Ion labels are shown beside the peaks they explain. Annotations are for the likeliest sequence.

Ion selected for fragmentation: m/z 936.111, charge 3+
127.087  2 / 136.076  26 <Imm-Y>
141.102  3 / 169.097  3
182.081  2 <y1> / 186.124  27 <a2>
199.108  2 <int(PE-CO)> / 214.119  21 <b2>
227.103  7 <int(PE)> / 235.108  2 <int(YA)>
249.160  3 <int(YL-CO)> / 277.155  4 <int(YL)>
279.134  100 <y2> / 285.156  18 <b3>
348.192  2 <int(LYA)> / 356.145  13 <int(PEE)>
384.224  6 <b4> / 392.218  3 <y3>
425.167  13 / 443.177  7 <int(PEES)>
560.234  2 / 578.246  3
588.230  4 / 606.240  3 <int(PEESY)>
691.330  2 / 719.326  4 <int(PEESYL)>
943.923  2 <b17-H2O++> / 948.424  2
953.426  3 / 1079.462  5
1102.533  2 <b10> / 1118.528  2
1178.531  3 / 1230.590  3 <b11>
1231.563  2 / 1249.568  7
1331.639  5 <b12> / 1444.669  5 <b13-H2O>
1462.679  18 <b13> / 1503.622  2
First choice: NVAVFDTAFHQTMPEESYLYALPY
Confidence in the match: very likely
Molecular formula: C131H184N28O39S
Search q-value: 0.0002
Specificity: one end was not made by the enzyme
Order not fixed by the main ion series: N1-V2, F5-H10, P14-A21

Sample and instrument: Enzymatic digestion was performed using trypsin. Ions fragmented via HCD.